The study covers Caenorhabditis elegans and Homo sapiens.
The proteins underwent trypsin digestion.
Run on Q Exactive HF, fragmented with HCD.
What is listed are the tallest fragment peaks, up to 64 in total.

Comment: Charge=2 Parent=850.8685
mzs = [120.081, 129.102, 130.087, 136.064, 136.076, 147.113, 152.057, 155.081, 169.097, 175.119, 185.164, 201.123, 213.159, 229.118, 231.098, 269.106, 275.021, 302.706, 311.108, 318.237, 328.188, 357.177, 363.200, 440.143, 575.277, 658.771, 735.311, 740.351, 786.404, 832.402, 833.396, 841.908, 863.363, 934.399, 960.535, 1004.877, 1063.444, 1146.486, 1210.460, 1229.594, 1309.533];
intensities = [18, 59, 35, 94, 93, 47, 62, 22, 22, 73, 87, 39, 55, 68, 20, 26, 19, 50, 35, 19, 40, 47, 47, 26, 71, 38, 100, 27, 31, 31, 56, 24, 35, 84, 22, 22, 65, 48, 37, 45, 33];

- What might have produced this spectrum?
  LDVYM(ox)EAQC(cam)PDTSR 99%

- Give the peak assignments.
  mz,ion
136.076,Imm-Y
175.119,y1
201.123,a2
229.118,b2
311.108,internal-YM(ox)
328.188,b3
363.200,y3
575.277,y5
735.311,y6
863.363,y7
934.399,y8
1063.444,y9
1146.486,y10-64
1210.460,y10